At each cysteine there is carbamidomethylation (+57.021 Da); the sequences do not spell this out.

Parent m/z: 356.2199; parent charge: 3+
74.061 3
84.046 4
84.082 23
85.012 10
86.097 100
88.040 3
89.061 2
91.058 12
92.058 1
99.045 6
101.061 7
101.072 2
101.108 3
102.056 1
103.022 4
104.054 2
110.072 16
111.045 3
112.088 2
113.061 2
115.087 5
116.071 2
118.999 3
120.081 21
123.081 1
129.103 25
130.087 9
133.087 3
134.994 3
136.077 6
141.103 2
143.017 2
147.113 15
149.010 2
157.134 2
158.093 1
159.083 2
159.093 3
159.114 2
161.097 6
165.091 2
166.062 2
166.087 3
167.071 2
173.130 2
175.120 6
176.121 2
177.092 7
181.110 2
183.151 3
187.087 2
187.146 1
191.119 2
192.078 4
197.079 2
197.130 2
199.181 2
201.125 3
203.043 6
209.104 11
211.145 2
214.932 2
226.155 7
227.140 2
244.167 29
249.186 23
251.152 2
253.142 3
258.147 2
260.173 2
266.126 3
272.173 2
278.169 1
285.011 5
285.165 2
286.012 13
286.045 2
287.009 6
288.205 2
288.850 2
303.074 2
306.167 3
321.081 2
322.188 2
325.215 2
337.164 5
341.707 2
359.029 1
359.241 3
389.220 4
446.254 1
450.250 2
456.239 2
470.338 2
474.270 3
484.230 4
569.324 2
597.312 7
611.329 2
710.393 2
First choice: IAHQFLIPK
Probability: 0.98
Modified residues: none
Formula: C52H83N13O11
Calculated monoisotopic mass: 1065.6335 Da
Share of listed intensity explained: 53%
Measured neutral mass: 1065.638 Da
Residues whose order the peaks leave open: I1-H3
What each peak is: y1²⁺ (74.061) | imm. Q-NH3 (84.046) | imm. K-NH3 (84.082) | imm. L/I (86.097) | imm. Q (101.072) | imm. K (101.108) | imm. H (110.072) | imm. F (120.081) | y1-H2O (129.103) | y1-NH3 (130.087) | y1 (147.113) | a2 (157.134) | y2-H2O (226.155) | y2-NH3 (227.140) | y2 (244.167) | b3 (322.188) | AHQ internal (337.164) | QFL internal (389.220) | b4 (450.250) | y4 (470.338) | AHQF internal (484.230) | a5 (569.324) | b5 (597.312) | b6 (710.393)

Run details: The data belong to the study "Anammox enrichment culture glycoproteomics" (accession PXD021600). The study covers Candidatus Kuenenia stuttgartensis and Candidatus Brocadia sapporoensis. Conditions of this sample: material: enrichment culture biomass. The sample was digested using trypsin. MS instrument: Q Exactive | fragmentation: HCD.